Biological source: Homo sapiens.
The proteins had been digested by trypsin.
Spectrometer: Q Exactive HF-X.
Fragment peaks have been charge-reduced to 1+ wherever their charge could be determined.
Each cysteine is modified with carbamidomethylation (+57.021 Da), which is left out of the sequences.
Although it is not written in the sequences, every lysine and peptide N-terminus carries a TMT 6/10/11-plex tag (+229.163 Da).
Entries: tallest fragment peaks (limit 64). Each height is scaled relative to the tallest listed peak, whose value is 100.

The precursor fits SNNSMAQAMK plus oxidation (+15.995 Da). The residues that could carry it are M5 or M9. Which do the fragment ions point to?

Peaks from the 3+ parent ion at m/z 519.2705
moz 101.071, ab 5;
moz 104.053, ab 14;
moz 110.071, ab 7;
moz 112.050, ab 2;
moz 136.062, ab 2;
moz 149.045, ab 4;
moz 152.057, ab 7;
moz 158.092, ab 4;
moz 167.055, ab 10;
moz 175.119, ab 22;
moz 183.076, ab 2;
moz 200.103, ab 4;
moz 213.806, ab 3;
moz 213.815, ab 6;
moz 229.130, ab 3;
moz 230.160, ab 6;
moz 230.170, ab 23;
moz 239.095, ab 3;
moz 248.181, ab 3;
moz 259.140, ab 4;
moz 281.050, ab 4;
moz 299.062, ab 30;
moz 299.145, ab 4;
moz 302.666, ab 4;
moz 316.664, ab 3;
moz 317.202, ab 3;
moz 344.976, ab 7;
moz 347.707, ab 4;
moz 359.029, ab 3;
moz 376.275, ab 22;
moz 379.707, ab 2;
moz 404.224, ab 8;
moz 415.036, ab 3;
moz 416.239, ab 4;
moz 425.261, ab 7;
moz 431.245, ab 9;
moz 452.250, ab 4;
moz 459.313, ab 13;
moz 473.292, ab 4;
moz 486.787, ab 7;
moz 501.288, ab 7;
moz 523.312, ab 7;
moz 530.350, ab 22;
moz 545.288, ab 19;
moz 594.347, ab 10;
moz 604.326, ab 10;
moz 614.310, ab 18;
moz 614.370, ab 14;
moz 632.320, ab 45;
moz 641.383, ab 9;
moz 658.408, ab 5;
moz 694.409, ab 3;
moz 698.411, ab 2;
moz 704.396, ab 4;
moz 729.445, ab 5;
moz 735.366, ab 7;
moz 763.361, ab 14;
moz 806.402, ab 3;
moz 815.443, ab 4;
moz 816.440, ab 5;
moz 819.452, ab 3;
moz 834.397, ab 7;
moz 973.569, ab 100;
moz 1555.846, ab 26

M9 is the modified position, so the peptide reads SNNSMAQAM(+15.99)K. The ions y2 at 523.312, y3 at 594.347 and b5 at 763.361 fit M9 and not M5.

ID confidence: 99%
Fragment matches:
* 101.071 = imm. Q
* 104.053 = imm. M
* 230.170 = cleaved tag
* 317.202 = b1
* 376.275 = y1
* 431.245 = b2
* 459.313 = y2-CH4SO
* 523.312 = y2
* 530.350 = y3-CH4SO
* 545.288 = b3
* 594.347 = y3
* 604.326 = a4
* 614.310 = b4-H2O
* 632.320 = b4
* 658.408 = y4-CH4SO
* 704.396 = y4-H2O
* 729.445 = y5-CH4SO
* 735.366 = a5
* 763.361 = b5
* 806.402 = a6
* 834.397 = b6